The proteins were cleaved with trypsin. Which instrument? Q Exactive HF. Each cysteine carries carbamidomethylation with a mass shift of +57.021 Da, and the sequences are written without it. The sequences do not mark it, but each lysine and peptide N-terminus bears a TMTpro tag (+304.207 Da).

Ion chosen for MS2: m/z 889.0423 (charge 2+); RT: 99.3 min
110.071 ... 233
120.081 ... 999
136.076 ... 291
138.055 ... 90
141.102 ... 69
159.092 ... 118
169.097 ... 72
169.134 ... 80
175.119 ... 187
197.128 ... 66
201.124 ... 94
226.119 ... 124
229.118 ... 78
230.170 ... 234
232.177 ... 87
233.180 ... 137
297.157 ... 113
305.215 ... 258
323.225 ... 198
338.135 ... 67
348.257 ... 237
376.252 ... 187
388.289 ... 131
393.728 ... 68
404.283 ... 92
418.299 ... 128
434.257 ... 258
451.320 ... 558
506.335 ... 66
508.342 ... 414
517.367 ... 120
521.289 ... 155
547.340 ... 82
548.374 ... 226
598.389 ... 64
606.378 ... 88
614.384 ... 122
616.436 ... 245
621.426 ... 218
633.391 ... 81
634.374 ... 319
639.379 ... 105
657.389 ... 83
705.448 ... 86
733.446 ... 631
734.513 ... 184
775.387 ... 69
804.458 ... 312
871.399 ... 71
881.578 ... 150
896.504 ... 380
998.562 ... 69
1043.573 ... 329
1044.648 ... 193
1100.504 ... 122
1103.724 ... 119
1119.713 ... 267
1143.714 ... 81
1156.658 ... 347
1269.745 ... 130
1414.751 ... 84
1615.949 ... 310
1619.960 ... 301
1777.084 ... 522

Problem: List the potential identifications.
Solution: ESLVYFLIGK - near certain

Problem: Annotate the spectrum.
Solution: 120.081 (F immonium); 136.076 (Y immonium); 201.124 (internal SL); 305.215 (intact tag); 434.257 (b(1)); 451.320 (y(1)); 508.342 (y(2)); 521.289 (b(2)); 606.378 (a(3)); 621.426 (y(3)); 634.374 (b(3)); 705.448 (a(4)); 733.446 (b(4)); 734.513 (y(4)); 881.578 (y(5)); 896.504 (b(5)); 1043.573 (b(6)); 1044.648 (y(6)); 1143.714 (y(7)); 1156.658 (b(7)); 1269.745 (b(8)); 1777.084 (prec)

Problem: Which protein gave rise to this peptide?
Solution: Cell division cycle protein 27 homolog (Cdc27, Q4V8A2), residues 736 to 745.

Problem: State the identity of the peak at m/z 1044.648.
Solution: The peak at m/z 1044.648 belongs to y(6), i.e. the last 6 residues (YFLIGK), charge 1+.

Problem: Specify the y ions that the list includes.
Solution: y1, y2, y3, y4, y5, y6 and y7.